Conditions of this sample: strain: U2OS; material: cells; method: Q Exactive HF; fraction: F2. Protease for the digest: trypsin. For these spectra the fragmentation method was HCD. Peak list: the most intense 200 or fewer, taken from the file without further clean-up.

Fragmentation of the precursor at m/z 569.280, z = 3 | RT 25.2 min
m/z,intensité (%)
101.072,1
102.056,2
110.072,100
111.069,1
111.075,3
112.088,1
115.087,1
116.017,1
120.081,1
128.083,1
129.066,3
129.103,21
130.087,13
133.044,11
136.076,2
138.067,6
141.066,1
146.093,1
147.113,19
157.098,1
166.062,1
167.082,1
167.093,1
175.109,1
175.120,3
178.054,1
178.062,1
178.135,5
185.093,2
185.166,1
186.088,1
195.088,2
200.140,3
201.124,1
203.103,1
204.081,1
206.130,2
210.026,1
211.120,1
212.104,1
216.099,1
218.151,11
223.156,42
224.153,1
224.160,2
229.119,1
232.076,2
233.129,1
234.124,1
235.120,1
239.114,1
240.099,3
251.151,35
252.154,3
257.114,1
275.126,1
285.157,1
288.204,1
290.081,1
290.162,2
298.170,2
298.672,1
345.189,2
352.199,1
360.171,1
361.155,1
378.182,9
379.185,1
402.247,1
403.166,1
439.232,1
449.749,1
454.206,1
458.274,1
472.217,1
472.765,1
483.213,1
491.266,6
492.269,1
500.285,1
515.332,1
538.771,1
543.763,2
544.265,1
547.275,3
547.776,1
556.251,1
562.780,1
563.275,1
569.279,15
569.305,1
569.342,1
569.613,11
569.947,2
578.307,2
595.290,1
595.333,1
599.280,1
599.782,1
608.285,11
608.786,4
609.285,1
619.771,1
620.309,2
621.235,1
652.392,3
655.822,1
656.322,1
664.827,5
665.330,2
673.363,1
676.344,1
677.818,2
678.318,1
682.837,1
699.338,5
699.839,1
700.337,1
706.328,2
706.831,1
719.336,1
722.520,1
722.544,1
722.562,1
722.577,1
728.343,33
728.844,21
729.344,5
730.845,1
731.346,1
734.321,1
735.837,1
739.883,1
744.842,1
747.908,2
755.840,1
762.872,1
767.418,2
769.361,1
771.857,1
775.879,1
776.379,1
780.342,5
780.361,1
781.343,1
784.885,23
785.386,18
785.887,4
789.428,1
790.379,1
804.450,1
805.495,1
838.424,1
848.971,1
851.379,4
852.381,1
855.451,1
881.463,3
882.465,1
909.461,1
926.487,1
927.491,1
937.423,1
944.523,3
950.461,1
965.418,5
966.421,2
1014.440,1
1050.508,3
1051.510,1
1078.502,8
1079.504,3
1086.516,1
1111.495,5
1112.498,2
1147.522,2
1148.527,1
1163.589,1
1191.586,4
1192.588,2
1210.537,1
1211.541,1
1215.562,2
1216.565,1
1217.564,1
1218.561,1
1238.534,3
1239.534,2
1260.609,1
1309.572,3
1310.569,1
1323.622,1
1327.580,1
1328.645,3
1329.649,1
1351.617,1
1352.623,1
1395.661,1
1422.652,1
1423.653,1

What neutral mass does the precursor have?
1704.818 Da, where the mass equals 3 times (m/z − 1.00728).

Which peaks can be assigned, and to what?
- 147.11: y1
- 218.15: y2
- 378.18: y3
- 491.27: y4
- 620.31: y5
- 780.34: y6
- 851.38: y7
- 1014.44: y8
- 1111.50: y9
- 556.25: y9^2
- 677.82: y11^2
- 728.34: y12^2
- 784.89: y13^2
- 251.15: b2
- 352.20: b3
- 439.23: b4
- 595.33: b5
- 298.17: b5^2
- 855.45: b7
- 926.49: b8
- 1086.52: b9
- 543.76: b9^2
- 1215.56: b10
- 608.29: b10^2
- 1328.65: b11
- 664.83: b11^2
- 744.84: b12^2
- 780.36: b13^2
- 129.10: y1-H2O
- 130.09: y1-NH3
- 200.14: y2-H2O
- 201.12: y2-NH3
- 360.17: y3-H2O
- 361.16: y3-NH3
- 719.34: y12-H2O^2
- 775.88: y13-H2O^2
- 578.31: b5-NH3
- 838.42: b7-NH3
- 909.46: b8-NH3
- 599.28: b10-H2O^2
- 655.82: b11-H2O^2
- 735.84: b12-H2O^2
- 223.16: a2
- 563.28: precursor-H2O^3
- 569.28: precursor^3
- 204.08: AC(+57.02)-CO internal
- 232.08: AC(+57.02) internal
- 290.08: C(+57.02)E internal
- 345.19: TSR internal
- 403.17: C(+57.02)EL internal
- 458.27: LTSR internal
- 621.24: PYAC(+57.02)E internal
- 734.32: PYAC(+57.02)EL internal
- 102.06: imm E
- 110.07: imm H
- 112.09: imm R-NH3
- 133.04: imm C(cam)
- 136.08: imm Y
- 111.08: imm H+i
- 224.16: a2+i
- 252.15: b2+i
- 298.67: b5^2+i
- 379.19: y3+i
- 492.27: y4+i
- 544.27: b9^2+i
- 569.61: precursor^3+i
- 569.95: precursor^3+2i
- 599.78: b10-H2O^2+i
- 608.79: b10^2+i
- 609.29: b10^2+2i
- 656.32: b11-H2O^2+i
- 665.33: b11^2+i
- 678.32: y11^2+i
- 728.84: y12^2+i
- 729.34: y12^2+2i
- 776.38: y13-H2O^2+i
- 781.34: y6+i
- 785.39: y13^2+i
- 785.89: y13^2+2i
- 852.38: y7+i
- 927.49: b8+i
- 1112.50: y9+i
- 1216.57: b10+i
- 1217.56: b10+2i
- 1218.56: b10+3i
- 1329.65: b11+i

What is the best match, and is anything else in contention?
HLTSRPYAC(+57.02)ELC(+57.02)AK - very high

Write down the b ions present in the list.
b2, b3, b4, b5, b7, b8, b9, b10, b11, b12 and b13.

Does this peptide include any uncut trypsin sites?
No, none.

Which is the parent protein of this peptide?
Zinc finger and BTB domain-containing protein 38 (ZBTB38, Q8NAP3), residues 1004 to 1017.